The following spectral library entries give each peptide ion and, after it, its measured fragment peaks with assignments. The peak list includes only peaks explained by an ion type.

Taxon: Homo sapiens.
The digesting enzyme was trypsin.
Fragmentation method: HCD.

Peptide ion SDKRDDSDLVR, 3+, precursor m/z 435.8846
158.092 4 y1-17
175.071 23 a2
175.119 36 y1
203.066 18 b2
244.134 5 b4(2+)
257.160 4 y2-17
274.187 31 y2
301.648 17 b5(2+)
350.156 6 b6-18(2+)
359.162 38 b6(2+)
368.531 24 y9(3+)
387.271 50 y3
402.676 5 b7(2+)
406.873 26 y10(3+)
429.880 24 precursor-18(3+)
451.186 6 b8-18(2+)
460.191 21 b8(2+)
488.245 25 y8(2+)
502.298 33 y4
515.256 10 int(DKRD)
516.729 3 b9(2+)
543.289 8 y9-18(2+)
543.783 10 y9-17(2+)
552.294 100 y9(2+)
589.330 36 y5
600.799 7 y10-18(2+)
601.296 10 y10-17(2+)
602.287 6 b5
609.807 57 y10(2+)
700.292 4 b6-17
704.357 12 y6
717.316 12 b6
819.383 5 y7
919.374 9 b8
Chance of being right: 99%

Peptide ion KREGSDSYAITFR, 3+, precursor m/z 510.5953
102.055 4 E immonium
120.081 5 F immonium
136.076 92 Y immonium
157.133 9 int(AI-28)
175.119 23 y1
185.129 5 int(AI)
207.113 6 int(YA-28)
221.128 3 int(TF-28)
235.109 4 int(YA)
249.123 4 int(TF)
268.663 4 y4(2+)
305.160 10 y2-17
322.188 10 y2
328.161 4 b6-18(2+)
328.657 6 b6-17(2+)
337.166 15 b6(2+)
371.677 8 b7-18(2+)
372.172 4 b7-17(2+)
380.684 11 b7(2+)
406.208 4 y3-17
423.235 77 y3
453.210 9 b8-18(2+)
462.215 10 b8(2+)
497.732 8 b9(2+)
536.319 86 y4
607.357 100 y5
656.302 3 b6-17
673.327 23 b6
732.362 5 a7
742.348 21 b7-18
760.357 27 b7
770.419 16 y6
857.455 7 y7
895.430 9 a8
923.420 14 b8
966.468 8 a9
994.457 17 b9
Chance of being right: 99%

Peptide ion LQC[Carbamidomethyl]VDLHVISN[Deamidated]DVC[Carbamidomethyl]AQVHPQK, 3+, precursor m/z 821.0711
101.071 23 Q immonium
110.071 62 H immonium
129.102 14 y1-18
133.043 20 C(cam) immonium
147.112 16 y1
185.165 11 int(VI-28)
213.159 11 int(VI)
214.153 13 a2
225.123 35 b2-17
226.118 24 int(PQ)
237.134 11 int(HV)
242.149 100 b2
372.223 88 y3
375.132 15 int(C[Carbamidomethyl]VD)
402.177 17 b3
433.712 15 b7(2+)
465.248 11 int(VDLH)
483.245 10 b8(2+)
484.240 14 y8(2+)
491.272 13 y4-18
509.284 25 y4
608.355 12 y5
736.417 17 y6
807.452 19 y7
866.418 13 b7
867.426 14 b7 M+1
923.473 16 y16(2+)
965.479 15 b8
967.474 36 y8
980.981 10 y17(2+)
1066.536 13 y9
1078.573 10 b9
1110.533 60 y19(2+)
1181.568 13 y10
1296.589 16 y11
1383.624 33 y12
1496.724 21 y13
Chance of being right: 99%

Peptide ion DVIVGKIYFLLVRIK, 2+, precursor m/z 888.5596
120.082 3 F immonium
129.103 19 y1-18
136.076 8 Y immonium
185.166 6 int(VI-28)
186.125 14 int(GK)
187.109 20 a2
213.161 6 int(VI)
215.104 55 b2
285.193 16 int(VGK)
300.192 4 a3
328.188 100 b3
398.279 11 int(IVGK)
416.300 17 y3
424.224 3 int(IYF)
427.257 24 b4
456.284 3 a5
462.273 3 int(GKIY)
484.278 11 b5
515.370 13 y4
612.378 6 b6
628.454 17 y5
646.928 8 y10(2+)
675.440 26 y11(2+)
697.466 3 a7
707.449 10 b7-18
724.974 26 y12(2+)
725.464 57 b7
741.537 18 y6
758.969 12 b13(2+)
781.515 19 y13(2+)
815.510 7 b14(2+)
816.008 9 b14(2+) M+1
831.050 9 y14(2+)
831.551 11 y14(2+) M+1
879.563 8 precursor-18(2+)
880.056 17 precursor-17(2+)
1034.648 5 y8-17
1051.672 79 y8
1164.756 65 y9
1292.852 17 y10
1332.845 4 y11-17
1349.874 75 y11
1448.942 29 y12
1562.034 4 y13
Chance of being right: 99%